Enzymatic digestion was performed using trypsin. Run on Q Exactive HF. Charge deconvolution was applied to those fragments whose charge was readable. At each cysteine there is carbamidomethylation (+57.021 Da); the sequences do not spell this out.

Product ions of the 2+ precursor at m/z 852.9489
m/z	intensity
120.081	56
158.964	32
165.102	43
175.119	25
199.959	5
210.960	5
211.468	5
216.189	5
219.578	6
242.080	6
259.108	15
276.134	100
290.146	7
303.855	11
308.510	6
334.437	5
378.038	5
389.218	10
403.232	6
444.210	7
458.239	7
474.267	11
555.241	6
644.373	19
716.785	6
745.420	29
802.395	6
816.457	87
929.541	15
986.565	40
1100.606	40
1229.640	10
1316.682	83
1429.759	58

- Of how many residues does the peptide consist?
  16 amino acid residues.

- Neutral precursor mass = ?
  1703.883 Da, from (m/z − 1.00728) × 2.

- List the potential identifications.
  FQLSENGIATGLAIDR
Match confidence: 0.99

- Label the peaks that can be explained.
  immonium F: 120.081
y1: 175.119
b2-NH3: 259.108
b2: 276.134
y2: 290.146
b3: 389.218
y3: 403.232
int. LSEN: 444.210
b4-H2O: 458.239
y4: 474.267
y6: 644.373
y7: 745.420
y8: 816.457
y9: 929.541
y10: 986.565
y11: 1100.606
y12: 1229.640
y13: 1316.682
y14: 1429.759

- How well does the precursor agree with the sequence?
  The m/z should be 852.9494 in theory, so the error is -0.6 ppm.

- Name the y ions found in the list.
  y1, y2, y3, y4, y6, y7, y8, y9, y10, y11, y12, y13 and y14.

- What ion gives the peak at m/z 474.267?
  Peak at m/z 474.267, assigned y4: the last 4 residues (AIDR), charge 1+.

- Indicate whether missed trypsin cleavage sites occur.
  There are none.